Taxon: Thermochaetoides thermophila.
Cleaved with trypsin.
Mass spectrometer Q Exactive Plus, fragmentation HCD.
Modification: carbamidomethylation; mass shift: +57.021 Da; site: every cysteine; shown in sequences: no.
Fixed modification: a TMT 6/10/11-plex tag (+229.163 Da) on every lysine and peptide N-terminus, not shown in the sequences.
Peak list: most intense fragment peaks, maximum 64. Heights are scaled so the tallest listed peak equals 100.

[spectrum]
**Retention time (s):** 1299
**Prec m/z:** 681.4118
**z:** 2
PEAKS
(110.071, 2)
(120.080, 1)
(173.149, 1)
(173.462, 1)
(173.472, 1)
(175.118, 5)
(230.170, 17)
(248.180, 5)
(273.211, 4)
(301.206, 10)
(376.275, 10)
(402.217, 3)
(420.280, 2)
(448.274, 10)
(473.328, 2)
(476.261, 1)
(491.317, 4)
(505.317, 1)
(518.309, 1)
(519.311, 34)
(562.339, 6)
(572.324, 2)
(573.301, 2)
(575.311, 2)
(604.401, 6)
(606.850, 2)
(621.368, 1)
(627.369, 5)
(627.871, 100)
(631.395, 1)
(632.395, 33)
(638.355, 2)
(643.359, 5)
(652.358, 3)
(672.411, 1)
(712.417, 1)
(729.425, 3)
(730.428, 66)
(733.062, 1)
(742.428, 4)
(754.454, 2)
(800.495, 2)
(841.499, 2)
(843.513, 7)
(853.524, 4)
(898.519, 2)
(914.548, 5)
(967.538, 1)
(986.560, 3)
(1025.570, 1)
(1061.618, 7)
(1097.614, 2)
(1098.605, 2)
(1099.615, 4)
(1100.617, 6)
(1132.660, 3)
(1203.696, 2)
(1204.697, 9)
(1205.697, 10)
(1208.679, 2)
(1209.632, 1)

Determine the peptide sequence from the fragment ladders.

The 2+ precursor ion, m/z 681.4118, has neutral mass 1360.809 Da.

y series, read from the C-terminus, beginning at water plus a proton (19.018):
y1 376.275: +357.257 = K(+229.16)
y2 505.317: +129.042 = E
y3 562.339: +57.022 = G
y5 730.428: +168.089 = maybe A + P; order not shown
y6 843.513: +113.085 = L/I
y7 914.548: +71.035 = A
y8 1061.618: +147.070 = F
Gap between the last y ion and the whole peptide (MH+): 300.20 = A with the terminal +229.16

b ladder, read from the N-terminal end, beginning with a proton (1.007):
b1 301.206: +300.199 = A with the terminal +229.16
b2 448.274: +147.068 = F
b3 519.311: +71.037 = A
b4 632.395: +113.084 = L/I

The steps fix AFAL(168.089 Da)GEK, where a mass stands for residues that they leave open. I and L are not distinguished.

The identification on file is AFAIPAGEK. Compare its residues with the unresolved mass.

The gap of 168.089 is PA, calculated 168.090.
Calculated mass 1360.812 Da; observed 1360.809 Da.

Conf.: 99%
Ions assigned: 120.080 imm. F, 230.170 intact tag, 273.211 a1, 301.206 b1, 376.275 y1, 420.280 a2, 448.274 b2, 491.317 a3, 505.317 y2, 519.311 b3, 562.339 y3, 604.401 a4, 632.395 b4, 672.411 precursor-H2O(2+), 712.417 y5-H2O, 730.428 y5, 843.513 y6, 914.548 y7, 1061.618 y8